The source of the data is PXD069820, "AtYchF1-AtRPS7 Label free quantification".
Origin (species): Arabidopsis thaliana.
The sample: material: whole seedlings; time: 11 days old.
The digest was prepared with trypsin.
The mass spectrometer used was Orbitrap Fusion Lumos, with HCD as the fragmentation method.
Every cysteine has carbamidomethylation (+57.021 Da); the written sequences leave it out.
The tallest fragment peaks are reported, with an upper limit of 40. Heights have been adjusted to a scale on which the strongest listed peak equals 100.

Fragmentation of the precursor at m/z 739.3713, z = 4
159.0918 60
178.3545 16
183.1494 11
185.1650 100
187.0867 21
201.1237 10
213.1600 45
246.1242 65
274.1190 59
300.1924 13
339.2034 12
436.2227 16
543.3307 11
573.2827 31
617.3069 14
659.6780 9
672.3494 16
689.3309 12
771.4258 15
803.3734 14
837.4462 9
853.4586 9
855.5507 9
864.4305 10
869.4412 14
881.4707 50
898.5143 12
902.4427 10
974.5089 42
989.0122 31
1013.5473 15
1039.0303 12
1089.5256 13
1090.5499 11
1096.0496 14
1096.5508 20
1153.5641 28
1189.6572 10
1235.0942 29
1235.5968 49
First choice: LVSWYDNEWGYSSRVVDLIVHMSKA - 99%
PTMs: none
Formula: C135H200N34O39S
Theoretical neutral mass: 2953.4433 Da
Share of listed intensity explained: 74%
Bonds covered: 14 of 24
Precursor neutral mass: 2953.456 Da
Residues the ladder does not order: L1-V2, G10-Y11, S12-V16, M22-A25
Assigned peaks:
  159.0918 imm(W)
  185.1650 a2
  201.1237 y2-17
  213.1600 b2
  246.1242 int(SW-28)
  274.1190 int(SW)
  300.1924 b3
  436.2227 y4
  573.2827 y5
  672.3494 y6
  771.4258 y14(2+)
  881.4707 y16(2+)
  898.5143 y8
  974.5089 y17(2+)
  1013.5473 y9
  1039.0303 y18(2+)
  1096.0496 y19(2+)
  1096.5508 y19(2+)+i
  1153.5641 y20(2+)
  1235.0942 y21(2+)
  1235.5968 y21(2+)+i